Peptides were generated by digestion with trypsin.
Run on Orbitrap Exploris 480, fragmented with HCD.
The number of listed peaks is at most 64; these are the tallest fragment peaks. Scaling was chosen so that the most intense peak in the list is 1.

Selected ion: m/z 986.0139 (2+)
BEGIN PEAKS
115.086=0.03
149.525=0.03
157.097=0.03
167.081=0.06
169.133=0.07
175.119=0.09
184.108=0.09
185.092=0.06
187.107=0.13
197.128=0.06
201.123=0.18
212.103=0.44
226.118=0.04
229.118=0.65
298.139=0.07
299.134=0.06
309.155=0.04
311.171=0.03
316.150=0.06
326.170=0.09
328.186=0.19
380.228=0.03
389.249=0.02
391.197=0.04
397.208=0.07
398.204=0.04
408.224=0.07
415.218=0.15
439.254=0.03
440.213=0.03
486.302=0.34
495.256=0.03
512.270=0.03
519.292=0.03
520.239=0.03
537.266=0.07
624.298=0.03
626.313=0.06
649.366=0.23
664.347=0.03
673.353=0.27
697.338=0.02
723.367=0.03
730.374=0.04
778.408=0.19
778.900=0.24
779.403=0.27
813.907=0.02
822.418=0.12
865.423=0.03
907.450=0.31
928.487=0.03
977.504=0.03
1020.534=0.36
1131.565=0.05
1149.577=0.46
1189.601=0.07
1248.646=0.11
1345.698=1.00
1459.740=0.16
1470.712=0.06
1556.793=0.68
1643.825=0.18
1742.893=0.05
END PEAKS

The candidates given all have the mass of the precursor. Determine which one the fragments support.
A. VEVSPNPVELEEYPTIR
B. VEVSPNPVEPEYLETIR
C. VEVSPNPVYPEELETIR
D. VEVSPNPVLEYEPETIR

Candidate A.

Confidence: 0.90
Annotation:
175.119: y1
389.249: y3
486.302: y4
649.366: y5
778.408: y6
907.450: y7
1020.534: y8
1149.577: y9
1248.646: y10
1345.698: y11
673.353: y11(2+)
1459.740: y12
730.374: y12(2+)
1556.793: y13
778.900: y13(2+)
1643.825: y14
822.418: y14(2+)
1742.893: y15
229.118: b2
328.186: b3
415.218: b4
512.270: b5
626.313: b6
723.367: b7
1131.565: y9-H2O
664.347: y11-H2O(2+)
813.907: y14-NH3(2+)
397.208: b4-H2O
201.123: a2
157.097: internal SP-CO
167.081: internal SP-H2O
169.133: internal PV-CO
184.108: internal PN-CO
185.092: internal SP
187.107: internal VS
197.128: internal PV
212.103: internal PN
298.139: internal EVS-H2O
299.134: internal SPN
309.155: internal PNP
311.171: internal NPV
316.150: internal EVS
326.170: internal PVE
398.204: internal VSPN
408.224: internal PNPV
439.254: internal PVEL
440.213: internal NPVE
537.266: internal PNPVE
697.338: internal PVELEE
779.403: y13(2+)+i